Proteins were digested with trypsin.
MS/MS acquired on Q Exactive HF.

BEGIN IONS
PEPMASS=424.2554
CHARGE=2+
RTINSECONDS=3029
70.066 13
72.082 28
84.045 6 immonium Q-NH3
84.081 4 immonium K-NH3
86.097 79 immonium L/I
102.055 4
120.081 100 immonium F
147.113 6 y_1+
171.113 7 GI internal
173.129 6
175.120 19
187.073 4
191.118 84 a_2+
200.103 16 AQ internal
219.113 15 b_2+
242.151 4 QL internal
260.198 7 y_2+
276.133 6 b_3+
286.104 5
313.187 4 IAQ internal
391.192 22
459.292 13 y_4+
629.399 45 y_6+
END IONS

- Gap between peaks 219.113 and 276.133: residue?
  Gap of 57.020 observed, consistent with residue mass 57.021 for glycine (G).

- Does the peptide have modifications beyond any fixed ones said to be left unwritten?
  Nope.

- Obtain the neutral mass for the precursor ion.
  846.496 Da, obtained as 2 × (m/z − 1.00728).

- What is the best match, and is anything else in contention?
  AFGIAQLK [0.99]

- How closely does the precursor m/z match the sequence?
  Taking 424.2554 as the calculated m/z, the error equals -0.1 ppm.

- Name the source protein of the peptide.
  PH domain-containing protein (PWF71_03185, A0AAJ5VCF8, Microbacterium maritypicum), residues 148 to 155; it is shared, with other genes numbering 2.